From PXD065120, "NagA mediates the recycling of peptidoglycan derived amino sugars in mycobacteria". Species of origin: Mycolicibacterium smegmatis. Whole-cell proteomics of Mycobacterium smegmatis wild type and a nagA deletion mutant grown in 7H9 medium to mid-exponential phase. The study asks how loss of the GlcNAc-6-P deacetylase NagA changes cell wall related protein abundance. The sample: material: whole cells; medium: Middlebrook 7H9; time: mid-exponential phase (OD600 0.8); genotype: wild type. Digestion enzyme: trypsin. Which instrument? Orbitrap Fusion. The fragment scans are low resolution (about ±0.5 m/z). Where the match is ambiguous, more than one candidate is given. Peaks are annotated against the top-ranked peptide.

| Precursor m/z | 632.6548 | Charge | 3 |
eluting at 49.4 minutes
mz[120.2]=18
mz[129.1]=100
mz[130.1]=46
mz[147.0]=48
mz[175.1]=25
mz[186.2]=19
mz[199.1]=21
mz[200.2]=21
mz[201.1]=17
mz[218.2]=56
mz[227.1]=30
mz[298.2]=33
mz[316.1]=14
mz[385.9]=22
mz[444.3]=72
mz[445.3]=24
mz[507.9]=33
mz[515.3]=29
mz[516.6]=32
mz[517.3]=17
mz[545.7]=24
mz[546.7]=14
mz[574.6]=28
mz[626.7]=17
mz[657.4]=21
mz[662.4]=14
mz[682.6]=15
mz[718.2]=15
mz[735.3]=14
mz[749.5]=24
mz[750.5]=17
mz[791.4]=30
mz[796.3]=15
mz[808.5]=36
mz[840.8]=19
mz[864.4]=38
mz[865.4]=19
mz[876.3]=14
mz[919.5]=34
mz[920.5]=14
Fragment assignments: y1-H2O at 129.1 | y1 at 147.0 | y2-H2O at 200.2 | y2 at 218.2 | y4 at 444.3 | y4 iso1 at 445.3 | b9-H2O^2 at 507.9 | y5 at 515.3 | b10^2 at 574.6 | prec-H2O^3 at 626.7 | y6 at 662.4 | y7 at 749.5 | b7 at 791.4 | y8 at 864.4 | y8 iso1 at 865.4 | b8 at 919.5 | b8 iso1 at 920.5
Leading candidate: FDDRVTGKLDSFAPEAK
Estimated confidence: 99%
Modified residues: none | Chemical formula: C84H130N22O28 | Calculated monoisotopic mass: 1894.9425 Da | Explained intensity: 55% | Cleavages seen: 9 of 16 | Source protein: Acetolactate synthase (ilvB, I7FZV4) | Residues whose order the peaks leave open: F1-G7, P14-E15